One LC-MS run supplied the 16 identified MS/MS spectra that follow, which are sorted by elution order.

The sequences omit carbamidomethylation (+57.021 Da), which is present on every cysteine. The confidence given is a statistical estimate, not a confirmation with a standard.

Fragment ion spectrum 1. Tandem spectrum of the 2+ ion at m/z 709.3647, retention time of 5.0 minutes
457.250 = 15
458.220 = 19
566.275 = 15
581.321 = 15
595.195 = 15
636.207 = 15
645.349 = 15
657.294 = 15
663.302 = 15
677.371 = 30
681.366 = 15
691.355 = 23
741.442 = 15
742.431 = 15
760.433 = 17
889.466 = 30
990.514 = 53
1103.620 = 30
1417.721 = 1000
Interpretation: AGGELTEEEKKAR
How sure: fairly high
PTMs: none
Annotated peaks:
y11^2+ 645.35
y6-H2O 742.43
y6 760.43
y7 889.47
y8 990.51
y9 1103.62

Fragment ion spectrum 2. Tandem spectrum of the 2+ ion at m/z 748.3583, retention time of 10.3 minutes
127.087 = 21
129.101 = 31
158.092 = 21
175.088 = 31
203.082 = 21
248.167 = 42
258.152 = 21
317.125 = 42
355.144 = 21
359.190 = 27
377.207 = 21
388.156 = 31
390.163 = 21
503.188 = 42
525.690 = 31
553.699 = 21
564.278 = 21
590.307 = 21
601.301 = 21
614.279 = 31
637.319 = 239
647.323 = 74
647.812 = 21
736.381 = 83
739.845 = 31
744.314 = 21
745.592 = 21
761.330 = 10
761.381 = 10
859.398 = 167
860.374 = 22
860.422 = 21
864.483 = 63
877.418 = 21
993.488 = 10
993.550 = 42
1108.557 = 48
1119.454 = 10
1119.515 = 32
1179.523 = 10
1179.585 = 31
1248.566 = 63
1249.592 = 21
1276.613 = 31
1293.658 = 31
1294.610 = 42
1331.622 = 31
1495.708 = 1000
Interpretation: AMNADEKVPYETK
How sure: high
PTMs: none
Annotated peaks:
y1-H2O 129.10
a2 175.09
b2 203.08
b3 317.13
y3-H2O 359.19
y3 377.21
int PYE 390.16
b5 503.19
y10^2+ 590.31
y5 637.32
y11^2+ 647.32
y6 736.38
precursor-NH3^2+ 739.85
b8 859.40
y7 864.48
y9 1108.56
b10 1119.52
y10 1179.59
b11 1248.57
y11-NH3 1276.61
precursor 1495.71

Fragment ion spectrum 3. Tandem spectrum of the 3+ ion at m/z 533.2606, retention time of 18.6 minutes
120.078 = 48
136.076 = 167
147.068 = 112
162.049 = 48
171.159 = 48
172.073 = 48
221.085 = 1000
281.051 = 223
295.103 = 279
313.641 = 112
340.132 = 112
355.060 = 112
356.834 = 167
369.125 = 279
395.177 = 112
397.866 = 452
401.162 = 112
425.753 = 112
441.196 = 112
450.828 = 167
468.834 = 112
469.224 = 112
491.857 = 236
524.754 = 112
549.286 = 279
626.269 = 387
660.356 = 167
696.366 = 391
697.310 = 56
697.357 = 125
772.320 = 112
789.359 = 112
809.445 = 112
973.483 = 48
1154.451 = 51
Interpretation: HAMTGQYLFSSEVK
How sure: fairly high
PTMs: none
Annotated peaks:
imm. F 120.08
imm. Y 136.08
b6^2+ 313.64
b7^2+ 395.18
b4 441.20
y5 549.29
b6 626.27
y6 696.37
b7-NH3 772.32
y7 809.45

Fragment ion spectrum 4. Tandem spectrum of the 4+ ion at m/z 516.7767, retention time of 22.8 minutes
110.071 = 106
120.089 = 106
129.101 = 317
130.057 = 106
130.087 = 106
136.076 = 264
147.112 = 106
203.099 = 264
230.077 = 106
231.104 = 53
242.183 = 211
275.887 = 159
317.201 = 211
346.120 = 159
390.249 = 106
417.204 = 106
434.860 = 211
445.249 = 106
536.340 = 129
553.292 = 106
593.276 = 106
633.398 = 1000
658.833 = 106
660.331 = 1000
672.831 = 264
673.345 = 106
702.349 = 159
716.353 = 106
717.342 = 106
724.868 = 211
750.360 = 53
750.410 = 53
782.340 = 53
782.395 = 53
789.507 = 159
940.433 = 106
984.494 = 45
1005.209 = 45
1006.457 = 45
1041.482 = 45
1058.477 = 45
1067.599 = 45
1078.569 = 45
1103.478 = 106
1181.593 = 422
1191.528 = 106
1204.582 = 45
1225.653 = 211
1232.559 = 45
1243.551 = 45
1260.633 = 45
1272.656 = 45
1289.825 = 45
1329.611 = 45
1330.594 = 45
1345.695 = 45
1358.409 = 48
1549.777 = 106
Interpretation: LKNLPFHSEDYSPLLYK
How sure: fairly high
PTMs: none
Annotated peaks:
imm. H 110.07
y1-H2O 129.10
y1-NH3 130.09
imm. Y 136.08
y1 147.11
b2 242.18
y5^2+ 317.20
y4 536.34
y5 633.40
b11^2+ 672.83
b12^2+ 716.35
b10 1181.59

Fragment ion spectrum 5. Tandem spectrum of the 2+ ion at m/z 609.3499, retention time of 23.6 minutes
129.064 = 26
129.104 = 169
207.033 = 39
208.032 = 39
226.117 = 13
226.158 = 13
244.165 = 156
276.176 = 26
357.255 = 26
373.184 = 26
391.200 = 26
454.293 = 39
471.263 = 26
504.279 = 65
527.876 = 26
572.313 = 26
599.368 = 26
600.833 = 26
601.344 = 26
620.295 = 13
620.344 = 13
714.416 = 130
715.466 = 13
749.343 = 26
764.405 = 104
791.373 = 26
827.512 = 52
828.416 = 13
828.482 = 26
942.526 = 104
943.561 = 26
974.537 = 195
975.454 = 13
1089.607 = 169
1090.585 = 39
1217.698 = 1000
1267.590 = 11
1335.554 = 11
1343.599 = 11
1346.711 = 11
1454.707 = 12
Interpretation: KFDIPYPLPK
How sure: high
PTMs: none
Annotated peaks:
y1-H2O 129.10
y2-H2O 226.16
y2 244.17
b2 276.18
y3 357.26
b3-H2O 373.18
b3 391.20
int IPYP 471.26
b4 504.28
precursor-NH3^2+ 600.83
b5 601.34
y6 714.42
b6 764.41
y7 827.51
y8 942.53
b8 974.54
y9 1089.61
precursor 1217.70

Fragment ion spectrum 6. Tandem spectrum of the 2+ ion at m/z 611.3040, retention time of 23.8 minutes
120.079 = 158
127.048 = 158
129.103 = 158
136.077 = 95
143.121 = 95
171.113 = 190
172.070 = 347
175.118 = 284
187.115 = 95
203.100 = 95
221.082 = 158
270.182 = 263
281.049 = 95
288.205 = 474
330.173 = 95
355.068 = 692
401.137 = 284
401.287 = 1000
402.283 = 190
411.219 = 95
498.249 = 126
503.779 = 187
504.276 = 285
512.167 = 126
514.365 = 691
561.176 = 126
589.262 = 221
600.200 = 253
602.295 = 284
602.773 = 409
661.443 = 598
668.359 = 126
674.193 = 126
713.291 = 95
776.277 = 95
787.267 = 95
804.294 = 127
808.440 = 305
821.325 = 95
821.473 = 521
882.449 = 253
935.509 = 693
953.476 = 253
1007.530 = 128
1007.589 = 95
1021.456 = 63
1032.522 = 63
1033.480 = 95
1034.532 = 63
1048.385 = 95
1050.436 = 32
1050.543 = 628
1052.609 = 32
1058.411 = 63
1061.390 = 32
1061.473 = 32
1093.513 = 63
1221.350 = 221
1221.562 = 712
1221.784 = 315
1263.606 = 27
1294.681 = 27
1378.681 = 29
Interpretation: GNDNCFIILR
How sure: high
PTMs: only the fixed ones
Annotated peaks:
imm. F 120.08
b2 172.07
y1 175.12
y2 288.21
b4 401.14
y3 401.29
y4 514.37
b5 561.18
precursor-H2O^2+ 602.30
y5 661.44
b7-NH3 804.29
b7 821.33
y6 821.47
y7 935.51
y8-H2O 1032.52
y8 1050.54

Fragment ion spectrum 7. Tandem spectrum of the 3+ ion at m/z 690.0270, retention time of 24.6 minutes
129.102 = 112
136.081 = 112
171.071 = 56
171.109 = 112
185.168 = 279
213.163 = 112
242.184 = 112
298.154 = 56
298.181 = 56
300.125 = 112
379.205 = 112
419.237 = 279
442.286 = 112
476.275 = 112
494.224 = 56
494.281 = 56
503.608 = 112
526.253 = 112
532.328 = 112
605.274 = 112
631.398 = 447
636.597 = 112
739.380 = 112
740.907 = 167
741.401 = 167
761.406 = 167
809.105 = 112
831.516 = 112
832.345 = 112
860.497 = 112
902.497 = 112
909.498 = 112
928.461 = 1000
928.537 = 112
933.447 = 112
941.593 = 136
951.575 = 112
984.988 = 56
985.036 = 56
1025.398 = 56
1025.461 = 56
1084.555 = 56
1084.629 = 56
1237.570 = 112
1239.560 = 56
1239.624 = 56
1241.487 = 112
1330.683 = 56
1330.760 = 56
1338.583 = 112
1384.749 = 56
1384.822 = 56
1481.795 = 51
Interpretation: VLDSSVHPDTGETVVLPFR
How sure: fairly high
PTMs: none
Annotated peaks:
a2 185.17
b2 213.16
y3 419.24
b10^2+ 526.25
y4 532.33
y5 631.40
y7 831.52
y17^2+ 928.46
y18^2+ 984.99
b12 1237.57
y12 1330.68

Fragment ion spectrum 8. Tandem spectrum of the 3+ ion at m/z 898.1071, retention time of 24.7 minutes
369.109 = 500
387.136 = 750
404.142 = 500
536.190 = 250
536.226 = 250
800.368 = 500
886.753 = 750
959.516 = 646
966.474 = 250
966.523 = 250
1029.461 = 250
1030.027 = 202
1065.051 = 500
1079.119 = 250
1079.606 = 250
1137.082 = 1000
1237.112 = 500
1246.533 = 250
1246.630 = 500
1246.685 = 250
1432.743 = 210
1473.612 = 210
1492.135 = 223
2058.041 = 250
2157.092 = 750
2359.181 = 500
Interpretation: KYESLQPLTGEIIRGEENVDSNNS
How sure: fairly high
PTMs: none
Annotated peaks:
y4-NH3 404.14
y5 536.19
b8 959.52
b22^2+ 1237.11
b11 1246.63
b18 2058.04
b19 2157.09
b21 2359.18

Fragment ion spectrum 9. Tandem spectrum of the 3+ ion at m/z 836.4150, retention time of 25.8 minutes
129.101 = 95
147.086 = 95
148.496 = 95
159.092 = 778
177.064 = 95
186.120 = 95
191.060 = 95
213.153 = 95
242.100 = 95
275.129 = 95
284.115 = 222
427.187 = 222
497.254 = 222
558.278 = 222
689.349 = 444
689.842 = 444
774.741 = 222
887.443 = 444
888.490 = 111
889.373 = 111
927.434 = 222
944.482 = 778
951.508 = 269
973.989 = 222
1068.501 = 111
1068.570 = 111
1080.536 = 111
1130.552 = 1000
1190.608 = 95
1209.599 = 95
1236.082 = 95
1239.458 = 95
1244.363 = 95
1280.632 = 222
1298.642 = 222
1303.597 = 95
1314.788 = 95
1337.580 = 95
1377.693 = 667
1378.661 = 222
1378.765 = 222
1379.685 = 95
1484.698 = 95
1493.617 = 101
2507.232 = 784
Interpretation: KDSETGLGVGWPAEETDFAKLEK
How sure: fairly high
PTMs: none
Annotated peaks:
y1-H2O 129.10
imm. W 159.09
y3-H2O^2+ 186.12
y12^2+ 689.35
b9 887.44
b10-NH3 927.43
b10 944.48
y8 951.51
y18^2+ 973.99
y9 1080.54
b11 1130.55
y10 1209.60
y11 1280.63
b13 1298.64
y12 1377.69
precursor 2507.23

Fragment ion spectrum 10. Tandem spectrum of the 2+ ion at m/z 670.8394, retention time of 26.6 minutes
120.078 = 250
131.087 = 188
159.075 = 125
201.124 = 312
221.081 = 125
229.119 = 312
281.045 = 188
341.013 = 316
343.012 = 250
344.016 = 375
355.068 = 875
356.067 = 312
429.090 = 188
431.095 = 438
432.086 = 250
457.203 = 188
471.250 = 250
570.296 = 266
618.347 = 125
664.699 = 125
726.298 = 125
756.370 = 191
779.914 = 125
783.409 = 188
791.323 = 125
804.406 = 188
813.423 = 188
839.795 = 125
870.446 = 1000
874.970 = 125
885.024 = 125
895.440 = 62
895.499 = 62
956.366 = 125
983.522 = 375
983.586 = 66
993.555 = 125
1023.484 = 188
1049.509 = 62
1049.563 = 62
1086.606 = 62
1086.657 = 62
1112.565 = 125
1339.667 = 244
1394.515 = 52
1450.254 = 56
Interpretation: DLEISNVLYM(ox)K
How sure: high
PTMs: oxidation on M10
Annotated peaks:
a2 201.12
b2 229.12
b4 471.25
y4 570.30
y6 783.41
y7 870.45
y8 983.52
y9 1112.57

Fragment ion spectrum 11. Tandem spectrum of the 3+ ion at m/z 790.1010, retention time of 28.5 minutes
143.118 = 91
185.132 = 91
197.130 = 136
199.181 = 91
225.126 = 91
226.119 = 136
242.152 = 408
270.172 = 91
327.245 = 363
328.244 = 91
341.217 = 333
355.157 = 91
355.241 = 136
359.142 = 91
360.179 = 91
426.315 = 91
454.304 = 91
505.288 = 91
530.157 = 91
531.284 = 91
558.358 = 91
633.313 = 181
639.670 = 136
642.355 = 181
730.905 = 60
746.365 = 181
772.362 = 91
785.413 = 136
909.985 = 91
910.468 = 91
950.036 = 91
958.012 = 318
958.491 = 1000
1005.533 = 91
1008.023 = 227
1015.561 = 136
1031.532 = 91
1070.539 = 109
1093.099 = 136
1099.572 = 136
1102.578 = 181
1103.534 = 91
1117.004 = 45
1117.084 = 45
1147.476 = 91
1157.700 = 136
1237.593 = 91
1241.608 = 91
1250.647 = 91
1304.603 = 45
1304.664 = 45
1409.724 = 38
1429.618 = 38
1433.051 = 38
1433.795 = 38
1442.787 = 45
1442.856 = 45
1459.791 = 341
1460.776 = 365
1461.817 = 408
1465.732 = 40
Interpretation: AIGIVPQETPLFNDTIKENIR
How sure: fairly high
PTMs: none
Annotated peaks:
b3 242.15
b4 355.24
b5 454.30
y4 531.28
y5-NH3 642.36
y16^2+ 958.01
y9 1102.58
y12-NH3 1442.79
y12 1459.79

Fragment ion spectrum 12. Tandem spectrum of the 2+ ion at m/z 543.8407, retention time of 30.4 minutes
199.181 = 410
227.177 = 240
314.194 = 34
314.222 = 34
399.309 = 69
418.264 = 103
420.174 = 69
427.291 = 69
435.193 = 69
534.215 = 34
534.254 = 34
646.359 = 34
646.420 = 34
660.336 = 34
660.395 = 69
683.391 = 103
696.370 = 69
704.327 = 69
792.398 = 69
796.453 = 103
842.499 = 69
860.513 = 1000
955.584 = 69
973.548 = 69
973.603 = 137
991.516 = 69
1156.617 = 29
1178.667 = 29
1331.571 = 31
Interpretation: ILSLLESALK
How sure: fairly high
PTMs: none
Annotated peaks:
a2 199.18
b2 227.18
y4 418.26
b4 427.29
y6 660.40
y8-H2O 842.50
y8 860.51
y9-H2O 955.58
y9 973.60

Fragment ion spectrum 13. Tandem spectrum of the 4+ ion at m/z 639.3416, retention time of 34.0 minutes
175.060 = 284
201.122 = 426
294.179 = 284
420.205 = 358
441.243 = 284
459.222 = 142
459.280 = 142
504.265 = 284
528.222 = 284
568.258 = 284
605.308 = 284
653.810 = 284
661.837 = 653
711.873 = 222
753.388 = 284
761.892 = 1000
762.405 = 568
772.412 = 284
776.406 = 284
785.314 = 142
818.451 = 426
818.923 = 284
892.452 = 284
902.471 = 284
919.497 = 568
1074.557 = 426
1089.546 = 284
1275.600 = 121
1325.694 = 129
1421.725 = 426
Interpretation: LDKTVTNFLTVLSDNNRLSEFK
How sure: fairly high
PTMs: none
Annotated peaks:
a2 201.12
y2 294.18
b4-NH3 441.24
y8^2+ 504.27
y10^2+ 605.31
y11^2+ 661.84
y13-NH3^2+ 753.39
y13^2+ 761.89
y6-NH3 762.41
b7 772.41
y14^2+ 818.45
b8-NH3 902.47
b8 919.50
y12 1421.73

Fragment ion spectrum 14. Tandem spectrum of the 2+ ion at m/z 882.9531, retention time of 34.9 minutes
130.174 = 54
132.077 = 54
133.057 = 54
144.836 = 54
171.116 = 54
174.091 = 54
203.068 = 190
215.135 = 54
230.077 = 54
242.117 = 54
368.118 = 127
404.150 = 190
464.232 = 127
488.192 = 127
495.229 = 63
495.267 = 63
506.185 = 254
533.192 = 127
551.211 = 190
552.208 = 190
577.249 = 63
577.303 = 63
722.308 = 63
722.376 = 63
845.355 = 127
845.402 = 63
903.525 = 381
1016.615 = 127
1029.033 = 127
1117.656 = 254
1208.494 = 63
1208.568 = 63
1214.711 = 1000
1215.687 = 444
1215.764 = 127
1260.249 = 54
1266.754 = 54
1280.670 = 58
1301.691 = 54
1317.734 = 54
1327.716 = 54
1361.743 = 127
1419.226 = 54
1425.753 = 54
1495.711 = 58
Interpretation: SDSNFPTIVNLLETSK
How sure: fairly high
PTMs: none
Annotated peaks:
b2 203.07
b4 404.15
y4 464.23
b5-H2O 533.19
b5 551.21
b8-NH3 845.36
y8 903.53
y9 1016.62
y10 1117.66
y11 1214.71
b12 1301.69
y12 1361.74

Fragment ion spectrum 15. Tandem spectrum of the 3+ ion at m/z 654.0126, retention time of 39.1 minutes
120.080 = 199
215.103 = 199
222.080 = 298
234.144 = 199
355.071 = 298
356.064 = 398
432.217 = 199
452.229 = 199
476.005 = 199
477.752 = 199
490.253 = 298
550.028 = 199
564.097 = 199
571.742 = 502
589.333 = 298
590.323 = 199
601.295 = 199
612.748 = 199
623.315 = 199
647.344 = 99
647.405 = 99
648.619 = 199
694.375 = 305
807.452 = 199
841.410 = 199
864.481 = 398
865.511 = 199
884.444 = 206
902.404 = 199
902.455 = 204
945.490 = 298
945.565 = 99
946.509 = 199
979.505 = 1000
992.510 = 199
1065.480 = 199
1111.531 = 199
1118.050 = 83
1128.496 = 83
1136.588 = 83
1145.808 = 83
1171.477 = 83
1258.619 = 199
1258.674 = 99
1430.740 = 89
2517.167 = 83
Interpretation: ISSLEGDSLIDQIVDTVR
How sure: fairly high
PTMs: none
Annotated peaks:
y4 490.25
y5 589.33
b9-H2O 884.44
b9 902.46
y8 945.49
b12 1258.62
y13 1430.74

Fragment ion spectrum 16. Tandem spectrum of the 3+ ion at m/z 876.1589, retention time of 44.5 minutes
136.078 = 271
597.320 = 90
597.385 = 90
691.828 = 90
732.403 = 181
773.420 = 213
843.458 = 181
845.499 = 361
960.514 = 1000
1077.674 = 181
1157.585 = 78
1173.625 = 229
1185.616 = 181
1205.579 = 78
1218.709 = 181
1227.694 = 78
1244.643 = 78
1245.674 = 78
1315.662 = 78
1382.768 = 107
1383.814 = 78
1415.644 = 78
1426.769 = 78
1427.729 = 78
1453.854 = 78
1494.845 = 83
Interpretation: YLTAPNIILAIQAANVDLANSTALR
How sure: fairly high
PTMs: none
Annotated peaks:
imm. Y 136.08
y7 732.40
b7 773.42
y9 960.51
y11 1173.63
b14 1453.85

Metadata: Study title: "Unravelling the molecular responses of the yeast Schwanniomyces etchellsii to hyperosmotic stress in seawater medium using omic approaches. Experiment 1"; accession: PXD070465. Digestion protease: trypsin. Run on TripleTOF 6600+.